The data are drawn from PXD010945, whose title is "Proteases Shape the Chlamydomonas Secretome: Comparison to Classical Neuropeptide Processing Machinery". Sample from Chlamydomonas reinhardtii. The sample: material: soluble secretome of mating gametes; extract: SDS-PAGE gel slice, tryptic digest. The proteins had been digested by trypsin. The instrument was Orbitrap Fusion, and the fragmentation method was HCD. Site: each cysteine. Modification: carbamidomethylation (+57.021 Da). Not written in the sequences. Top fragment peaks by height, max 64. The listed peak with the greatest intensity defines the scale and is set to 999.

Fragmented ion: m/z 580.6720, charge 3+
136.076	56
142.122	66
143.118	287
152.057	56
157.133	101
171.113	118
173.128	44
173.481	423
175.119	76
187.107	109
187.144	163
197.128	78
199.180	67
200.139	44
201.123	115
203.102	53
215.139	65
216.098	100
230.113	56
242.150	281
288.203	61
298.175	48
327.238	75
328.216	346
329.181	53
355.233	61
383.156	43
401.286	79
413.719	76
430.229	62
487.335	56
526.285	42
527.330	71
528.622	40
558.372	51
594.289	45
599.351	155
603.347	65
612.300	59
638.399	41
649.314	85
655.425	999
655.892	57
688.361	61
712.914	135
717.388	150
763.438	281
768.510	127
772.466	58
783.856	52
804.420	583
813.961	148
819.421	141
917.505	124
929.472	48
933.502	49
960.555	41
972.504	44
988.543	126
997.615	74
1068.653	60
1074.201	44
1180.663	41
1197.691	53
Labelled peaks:
487.34 y4
558.37 y5
655.43 y6
328.22 y6^2
768.51 y7
997.62 y9
1068.65 y10
1197.69 y11
599.35 y11^2
655.89 y12^2
712.91 y13^2
763.44 y14^2
813.96 y15^2
215.14 b2
430.23 b4
972.50 b9
200.14 y3-NH3^2
638.40 y6-NH3
1180.66 y11-NH3
197.13 b2-H2O
298.18 b3-H2O
526.29 b5-NH3
187.14 a2
203.10 internal TT
216.10 internal TN
230.11 internal TQ
242.15 internal QI
329.18 internal TNI
Interpretation: ITTNIEATQIPAALRK
Chance of being right: 0.99
Other candidates: none in contention
Molecular formula: C76H134N22O24
Calculated monoisotopic mass: 1738.9941 Da
Precursor mass error: +0.0 ppm
Cleavages seen: 11 of 15
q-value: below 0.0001
Organism: Chlamydomonas reinhardtii
Stretches of unproven order: T8-Q9, A13-K16